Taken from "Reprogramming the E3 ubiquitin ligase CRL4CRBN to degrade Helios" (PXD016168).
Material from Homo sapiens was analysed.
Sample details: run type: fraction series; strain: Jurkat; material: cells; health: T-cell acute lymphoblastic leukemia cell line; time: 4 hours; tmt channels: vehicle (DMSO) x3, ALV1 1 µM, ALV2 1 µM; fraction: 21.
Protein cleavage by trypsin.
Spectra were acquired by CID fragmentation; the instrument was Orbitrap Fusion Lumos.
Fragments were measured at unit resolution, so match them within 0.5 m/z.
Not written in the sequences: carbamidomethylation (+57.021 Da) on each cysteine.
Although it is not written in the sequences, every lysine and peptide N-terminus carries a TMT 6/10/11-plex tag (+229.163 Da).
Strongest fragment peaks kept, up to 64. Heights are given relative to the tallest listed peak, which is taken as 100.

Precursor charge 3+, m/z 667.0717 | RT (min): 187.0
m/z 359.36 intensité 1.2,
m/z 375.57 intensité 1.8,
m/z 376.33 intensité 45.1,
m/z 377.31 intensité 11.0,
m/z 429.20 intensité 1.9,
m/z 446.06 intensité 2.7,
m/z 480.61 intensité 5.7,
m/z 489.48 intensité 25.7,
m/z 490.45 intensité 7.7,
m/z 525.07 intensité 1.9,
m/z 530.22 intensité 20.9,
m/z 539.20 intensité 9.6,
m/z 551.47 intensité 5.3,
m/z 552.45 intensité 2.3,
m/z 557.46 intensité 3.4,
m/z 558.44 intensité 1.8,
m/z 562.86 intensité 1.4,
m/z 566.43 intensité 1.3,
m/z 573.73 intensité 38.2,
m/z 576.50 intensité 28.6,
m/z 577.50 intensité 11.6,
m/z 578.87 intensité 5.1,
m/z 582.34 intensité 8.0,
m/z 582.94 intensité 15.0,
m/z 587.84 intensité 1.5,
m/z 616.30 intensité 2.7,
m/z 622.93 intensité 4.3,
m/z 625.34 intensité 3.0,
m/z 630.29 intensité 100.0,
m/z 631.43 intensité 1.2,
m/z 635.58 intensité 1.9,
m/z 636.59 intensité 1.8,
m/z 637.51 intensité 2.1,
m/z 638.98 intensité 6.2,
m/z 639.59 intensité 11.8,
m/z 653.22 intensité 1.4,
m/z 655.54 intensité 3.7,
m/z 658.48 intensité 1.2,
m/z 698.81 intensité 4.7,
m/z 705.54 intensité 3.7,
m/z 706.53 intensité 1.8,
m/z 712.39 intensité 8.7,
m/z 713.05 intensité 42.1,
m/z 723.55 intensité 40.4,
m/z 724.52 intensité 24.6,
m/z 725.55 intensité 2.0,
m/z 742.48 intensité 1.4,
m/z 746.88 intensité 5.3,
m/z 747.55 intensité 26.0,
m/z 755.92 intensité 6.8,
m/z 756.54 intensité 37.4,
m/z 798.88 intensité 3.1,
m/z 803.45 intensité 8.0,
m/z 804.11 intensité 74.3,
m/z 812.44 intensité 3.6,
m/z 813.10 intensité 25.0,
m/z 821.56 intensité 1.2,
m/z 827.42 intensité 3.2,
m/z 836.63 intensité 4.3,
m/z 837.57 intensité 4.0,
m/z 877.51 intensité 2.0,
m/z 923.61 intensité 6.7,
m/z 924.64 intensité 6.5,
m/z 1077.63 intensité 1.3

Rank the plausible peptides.
IHALPESVSIFSLK
Reliability: 0.99

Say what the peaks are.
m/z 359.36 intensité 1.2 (n/a),
m/z 375.57 intensité 1.8 (n/a),
m/z 376.33 intensité 45.1 (y1),
m/z 377.31 intensité 11.0 (y1 13C),
m/z 429.20 intensité 1.9 (n/a),
m/z 446.06 intensité 2.7 (n/a),
m/z 480.61 intensité 5.7 (n/a),
m/z 489.48 intensité 25.7 (y2),
m/z 490.45 intensité 7.7 (y2 13C),
m/z 525.07 intensité 1.9 (n/a),
m/z 530.22 intensité 20.9 (n/a),
m/z 539.20 intensité 9.6 (b8^2),
m/z 551.47 intensité 5.3 (b3),
m/z 552.45 intensité 2.3 (b3 13C),
m/z 557.46 intensité 3.4 (n/a),
m/z 558.44 intensité 1.8 (n/a),
m/z 562.86 intensité 1.4 (n/a),
m/z 566.43 intensité 1.3 (n/a),
m/z 573.73 intensité 38.2 (n/a),
m/z 576.50 intensité 28.6 (y3),
m/z 577.50 intensité 11.6 (y3 13C),
m/z 578.87 intensité 5.1 (n/a),
m/z 582.34 intensité 8.0 (b9^2),
m/z 582.94 intensité 15.0 (n/a),
m/z 587.84 intensité 1.5 (n/a),
m/z 616.30 intensité 2.7 (n/a),
m/z 622.93 intensité 4.3 (n/a),
m/z 625.34 intensité 3.0 (n/a),
m/z 630.29 intensité 100.0 (n/a),
m/z 631.43 intensité 1.2 (n/a),
m/z 635.58 intensité 1.9 (n/a),
m/z 636.59 intensité 1.8 (n/a),
m/z 637.51 intensité 2.1 (n/a),
m/z 638.98 intensité 6.2 (b10^2),
m/z 639.59 intensité 11.8 (n/a),
m/z 653.22 intensité 1.4 (n/a),
m/z 655.54 intensité 3.7 (n/a),
m/z 658.48 intensité 1.2 (n/a),
m/z 698.81 intensité 4.7 (n/a),
m/z 705.54 intensité 3.7 (y4-H2O),
m/z 706.53 intensité 1.8 (y4-H2O 13C),
m/z 712.39 intensité 8.7 (b11^2),
m/z 713.05 intensité 42.1 (n/a),
m/z 723.55 intensité 40.4 (y4),
m/z 724.52 intensité 24.6 (y4 13C),
m/z 725.55 intensité 2.0 (n/a),
m/z 742.48 intensité 1.4 (n/a),
m/z 746.88 intensité 5.3 (n/a),
m/z 747.55 intensité 26.0 (n/a),
m/z 755.92 intensité 6.8 (b12^2),
m/z 756.54 intensité 37.4 (n/a),
m/z 798.88 intensité 3.1 (n/a),
m/z 803.45 intensité 8.0 (n/a),
m/z 804.11 intensité 74.3 (n/a),
m/z 812.44 intensité 3.6 (n/a),
m/z 813.10 intensité 25.0 (n/a),
m/z 821.56 intensité 1.2 (n/a),
m/z 827.42 intensité 3.2 (n/a),
m/z 836.63 intensité 4.3 (y5),
m/z 837.57 intensité 4.0 (n/a),
m/z 877.51 intensité 2.0 (n/a),
m/z 923.61 intensité 6.7 (y6),
m/z 924.64 intensité 6.5 (n/a),
m/z 1077.63 intensité 1.3 (n/a)